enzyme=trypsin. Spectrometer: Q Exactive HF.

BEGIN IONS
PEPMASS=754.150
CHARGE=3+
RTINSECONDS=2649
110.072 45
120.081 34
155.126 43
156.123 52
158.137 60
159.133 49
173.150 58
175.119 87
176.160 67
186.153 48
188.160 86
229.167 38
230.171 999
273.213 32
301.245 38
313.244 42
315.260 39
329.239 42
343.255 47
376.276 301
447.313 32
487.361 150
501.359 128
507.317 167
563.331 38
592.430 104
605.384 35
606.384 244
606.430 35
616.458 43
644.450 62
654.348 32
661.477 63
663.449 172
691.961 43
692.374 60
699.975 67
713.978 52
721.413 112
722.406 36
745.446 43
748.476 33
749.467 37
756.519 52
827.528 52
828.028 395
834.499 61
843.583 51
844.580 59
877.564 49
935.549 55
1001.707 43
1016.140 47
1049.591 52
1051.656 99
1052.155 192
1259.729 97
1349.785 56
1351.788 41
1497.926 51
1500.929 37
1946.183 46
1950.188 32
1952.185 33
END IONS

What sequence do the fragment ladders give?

Precursor (3+) at m/z 754.150: neutral mass 2259.428 Da.

y series, read from the C-terminus, starting from water plus a proton (19.018):
y1 376.276: +357.258 = K(+229.16)
y2 507.317: +131.041 = M
y3 606.384: +99.067 = V
y4 721.413: +115.029 = D
y5 834.499: +113.086 = L/I
y6 935.549: +101.050 = T
y7 1049.591: +114.042 = N
y9 1259.729: +210.138 = possibly L/I + P (order not shown)
Beyond the last y ion, up to the whole peptide (MH+): 1000.71 = an unresolved gap

Stepping through the b ions from the N-terminus, beginning from a proton (1.007):
b2 644.450: +643.443 = possibly G + K(+229.16), after taking off the terminal +229.16 (order not shown)
b3 1001.707: +357.257 = K(+229.16)

Combined: <gap 643.443>K(+229.16)<gap 210.138>NTLDVMK(+229.16). These steps give only the mass of each gap. L stands for leucine or isoleucine, which have the same mass.

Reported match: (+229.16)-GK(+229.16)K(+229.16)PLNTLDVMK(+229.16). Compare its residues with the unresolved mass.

(+229.16)-GK(+229.16) accounts for the 643.443 gap (calc. 643.442).
PL accounts for the 210.138 gap (calc. 210.137).
Its calculated mass is 2259.416 Da, and the precursor gives 2259.428.

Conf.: 0.99
Peak identities:
intact tag	230.171
y1	376.276
b3(2+)	501.359
y2	507.317
y3	606.384
b5(2+)	606.430
a2	616.458
b2	644.450
int. PLNTLD	654.348
b6(2+)	663.449
b7(2+)	713.978
y4	721.413
precursor-NH3(3+)	748.476
b9(2+)	828.028
y5	834.499
b10(2+)	877.564
y6	935.549
b3	1001.707
y7	1049.591
y9	1259.729